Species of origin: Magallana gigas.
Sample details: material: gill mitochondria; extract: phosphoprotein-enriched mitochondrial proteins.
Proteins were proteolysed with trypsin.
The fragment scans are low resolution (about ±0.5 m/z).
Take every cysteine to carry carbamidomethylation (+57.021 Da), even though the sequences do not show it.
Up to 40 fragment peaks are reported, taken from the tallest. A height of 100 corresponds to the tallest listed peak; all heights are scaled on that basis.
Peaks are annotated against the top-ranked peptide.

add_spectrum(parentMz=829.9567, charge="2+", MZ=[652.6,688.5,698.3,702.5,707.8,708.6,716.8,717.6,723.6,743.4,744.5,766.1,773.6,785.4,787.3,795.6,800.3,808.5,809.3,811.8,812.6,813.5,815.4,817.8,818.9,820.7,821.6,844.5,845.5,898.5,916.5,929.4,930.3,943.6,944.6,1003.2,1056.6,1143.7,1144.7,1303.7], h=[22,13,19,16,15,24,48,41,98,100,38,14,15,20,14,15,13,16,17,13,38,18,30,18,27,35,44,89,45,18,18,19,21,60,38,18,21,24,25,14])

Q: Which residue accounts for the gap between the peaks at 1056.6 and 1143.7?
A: A difference of 87.1 is observed; it matches serine (S), residue mass 87.0.

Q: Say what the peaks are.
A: y6 at 743.4, y7 at 844.5, y8 at 943.6, y9 at 1056.6, y10 at 1143.7, y11 at 1303.7, y11^2 at 652.6, y12^2 at 716.8, y13^2 at 773.6, b7 at 815.4, b8 at 916.5, b6-H2O at 698.3, b8-H2O at 898.5, a6 at 688.5, prec-H2O^2 at 820.7, y6 M+1 at 744.5, y7 M+1 at 845.5, y8 M+1 at 944.6

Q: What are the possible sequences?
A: {"ILECSLVTPEELKK": "secure, 99%"}